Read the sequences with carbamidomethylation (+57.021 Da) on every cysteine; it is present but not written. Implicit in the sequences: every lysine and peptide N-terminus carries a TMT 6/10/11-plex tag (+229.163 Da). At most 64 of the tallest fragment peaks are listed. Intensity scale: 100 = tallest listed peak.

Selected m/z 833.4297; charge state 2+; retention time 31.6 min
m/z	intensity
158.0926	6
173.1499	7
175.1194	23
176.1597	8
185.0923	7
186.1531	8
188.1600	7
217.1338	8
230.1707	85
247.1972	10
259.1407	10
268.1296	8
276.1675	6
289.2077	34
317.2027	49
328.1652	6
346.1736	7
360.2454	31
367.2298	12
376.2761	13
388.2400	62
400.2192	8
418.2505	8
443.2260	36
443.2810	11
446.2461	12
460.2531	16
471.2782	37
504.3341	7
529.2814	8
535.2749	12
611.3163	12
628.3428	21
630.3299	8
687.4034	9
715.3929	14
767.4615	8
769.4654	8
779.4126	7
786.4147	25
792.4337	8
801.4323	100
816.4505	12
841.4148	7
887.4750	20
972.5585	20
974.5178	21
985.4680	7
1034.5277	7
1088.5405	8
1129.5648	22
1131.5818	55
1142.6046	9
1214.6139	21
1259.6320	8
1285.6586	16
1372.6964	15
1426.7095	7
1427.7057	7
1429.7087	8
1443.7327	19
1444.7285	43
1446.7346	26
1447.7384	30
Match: SAM[+15.9949]PFTASPAPSTR (firm, 99%)
Modified residues: oxidation on M3
Explained intensity: 61%
Bonds covered: 9 of 13
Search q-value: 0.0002
Protein: PDZ and LIM domain protein 1 (Pdlim1, O70400)
Residues: 123-136
Organism: Mus musculus
Observed mass: 1664.845 Da
Stretches of unproven order: F5-T6, A7-S8, P9-A10, P11-S12
Fragment assignments: y1-NH3 at 158.0926 | y1 at 175.1194 | tag ion at 230.1707 | y2-NH3 at 259.1407 | y2 at 276.1675 | a1 at 289.2077 | b1 at 317.2027 | y3-NH3 at 346.1736 | a2 at 360.2454 | b2 at 388.2400 | y4-NH3 at 443.2260 | y4 at 460.2531 | b3-CH4SO at 471.2782 | b3 at 535.2749 | y6-NH3 at 611.3163 | y6 at 628.3428 | y8 at 786.4147 | parent-CH4SO++ at 801.4323 | b6-CH4SO at 816.4505 | b8-CH4SO at 974.5178 | y10 at 1034.5277 | y11 at 1131.5818 | b10-CH4SO at 1142.6046 | y12-CH4SO at 1214.6139 | b11-H2O at 1285.6586

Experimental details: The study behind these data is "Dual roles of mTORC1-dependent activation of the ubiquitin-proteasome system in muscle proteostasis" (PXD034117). Sample from Mus musculus. Sample conditions: material: skeletal muscle. enzyme=trypsin. Instrument for these spectra: Q Exactive HF.